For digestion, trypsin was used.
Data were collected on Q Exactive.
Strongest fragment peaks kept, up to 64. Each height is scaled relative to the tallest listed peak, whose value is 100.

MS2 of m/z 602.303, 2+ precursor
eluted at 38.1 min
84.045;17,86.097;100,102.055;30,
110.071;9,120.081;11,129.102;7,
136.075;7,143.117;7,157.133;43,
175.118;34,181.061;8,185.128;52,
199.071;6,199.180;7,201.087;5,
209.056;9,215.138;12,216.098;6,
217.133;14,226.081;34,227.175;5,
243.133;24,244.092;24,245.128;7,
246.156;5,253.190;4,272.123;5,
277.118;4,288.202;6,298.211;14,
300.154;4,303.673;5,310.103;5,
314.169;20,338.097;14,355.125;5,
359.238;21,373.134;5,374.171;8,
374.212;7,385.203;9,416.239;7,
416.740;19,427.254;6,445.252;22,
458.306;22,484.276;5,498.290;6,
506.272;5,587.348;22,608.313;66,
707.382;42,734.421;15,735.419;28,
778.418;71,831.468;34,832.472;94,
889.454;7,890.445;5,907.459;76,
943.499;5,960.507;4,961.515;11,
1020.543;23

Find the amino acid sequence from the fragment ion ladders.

The precursor appears at m/z 602.303 with charge 2+; its neutral mass is 1202.591 Da.

y fragments, read from the C-terminus, starting with one water and one proton (19.018):
y1 175.118: +156.100 = R
y2 288.202: +113.084 = L/I
y3 359.238: +71.036 = A
y4 458.306: +99.068 = V
y5 587.348: +129.042 = E
y6 734.421: +147.073 = F
y7 831.468: +97.047 = P
y8 960.507: +129.039 = E
MH+ - last y ion: 243.09 = a gap that may be D + Q, or E + N, or G + W (this step gives no order)

Here is the b series, read from the N-terminus and starting from a proton (1.007):
b2 244.092: +243.085 = a gap that may be D + Q, or E + N, or G + W (this step gives no order)
b3 373.134: +129.042 = E

What the steps support is <gap 243.085>EPFEVALR; they leave the rest open. Mass does not tell L from I, so L stands for either.

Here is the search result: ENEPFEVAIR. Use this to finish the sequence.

243.085 = EN (calculated 243.086)
Peptide mass: 1202.593 Da (calculated).

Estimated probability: 0.99
Peak identities: {"86.097": "imm(L/I)", "175.118": "y1", "226.081": "b2-H2O", "831.468": "y7", "102.055": "a1", "244.092": "b2", "458.306": "y4", "587.348": "y5", "359.238": "y3", "84.045": "imm(E-H2O)", "734.421": "y6", "120.081": "imm(F)", "374.171": "int EPF", "416.239": "y7 2+", "288.202": "y2", "216.098": "a2", "373.134": "b3", "355.125": "b3-H2O", "960.507": "y8", "300.154": "int EVA"}